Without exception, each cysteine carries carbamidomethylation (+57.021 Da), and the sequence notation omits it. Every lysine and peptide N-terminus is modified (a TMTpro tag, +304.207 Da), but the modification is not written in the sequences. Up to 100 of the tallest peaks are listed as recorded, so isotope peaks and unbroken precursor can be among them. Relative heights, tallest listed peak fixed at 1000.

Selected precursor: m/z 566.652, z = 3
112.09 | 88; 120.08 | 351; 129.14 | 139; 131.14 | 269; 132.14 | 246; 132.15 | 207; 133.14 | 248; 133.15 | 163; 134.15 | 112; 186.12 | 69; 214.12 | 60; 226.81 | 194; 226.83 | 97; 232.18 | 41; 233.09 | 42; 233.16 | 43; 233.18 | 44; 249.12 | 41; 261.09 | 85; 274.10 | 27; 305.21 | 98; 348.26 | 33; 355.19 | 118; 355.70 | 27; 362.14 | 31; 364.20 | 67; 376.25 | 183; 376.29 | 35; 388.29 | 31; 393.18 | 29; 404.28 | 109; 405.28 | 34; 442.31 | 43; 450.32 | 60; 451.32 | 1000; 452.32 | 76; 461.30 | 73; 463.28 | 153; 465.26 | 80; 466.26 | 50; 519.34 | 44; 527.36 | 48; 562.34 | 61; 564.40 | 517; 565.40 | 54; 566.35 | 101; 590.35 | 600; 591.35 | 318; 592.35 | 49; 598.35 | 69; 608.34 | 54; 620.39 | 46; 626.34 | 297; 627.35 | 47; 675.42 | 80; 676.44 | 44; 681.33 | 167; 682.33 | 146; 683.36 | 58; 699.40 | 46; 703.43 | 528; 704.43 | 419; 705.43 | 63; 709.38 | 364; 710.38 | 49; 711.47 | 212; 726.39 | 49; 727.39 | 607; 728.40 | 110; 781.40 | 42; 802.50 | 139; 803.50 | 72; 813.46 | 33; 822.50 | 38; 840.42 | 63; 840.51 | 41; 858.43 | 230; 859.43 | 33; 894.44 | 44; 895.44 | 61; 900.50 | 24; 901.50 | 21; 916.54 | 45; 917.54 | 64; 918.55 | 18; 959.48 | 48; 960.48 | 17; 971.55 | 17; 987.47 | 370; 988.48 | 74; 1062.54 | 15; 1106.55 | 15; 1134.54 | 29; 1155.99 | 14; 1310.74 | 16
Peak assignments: y1 = 451.32 | b4 = 727.39 | y2 = 564.40 | b6 = 987.47 | b4-H2O = 709.38 | immonium F = 120.08 | b3 = 626.34 | tag reporter = 131.14 | tag reporter = 133.14 | tag reporter = 132.14 | b5 = 858.43 | y3 = 711.47 | tag reporter = 132.15 | b1 = 376.25 | tag reporter = 133.15 | b2 = 463.28 | tag reporter = 129.14 | tag reporter = 134.15 | b4 M+1 = 728.40 | tag ion = 305.21 | int ME = 261.09 | y1 M+1 = 452.32 | b6 M+1 = 988.48 | a3 = 598.35 | b5-H2O = 840.42 | b3-H2O = 608.34 | y2 M+1 = 565.40 | b4-H2O M+1 = 710.38 | a6 = 959.48 | b3 M+1 = 627.35 | a4 = 699.40 | int TM = 233.09 | y4 = 840.51 | y4-H2O = 822.50 | b5 M+1 = 859.43 | a1 = 348.26 | int TME = 362.14 | b7 = 1134.54 | a6 M+1 = 960.48 | y5 = 971.55 | a7 = 1106.55
What it could be:
1. ASYTMEFLK | 99%
Modifications: only the fixed ones
Monoisotopic mass: 1696.9355 Da
Intensity explained: 58%
Bonds covered: 8 of 8
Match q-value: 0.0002
Neutral mass: 1696.934 Da
Stretches of unproven order: none

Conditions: The digest was prepared with trypsin. Data were collected on Orbitrap Fusion Lumos.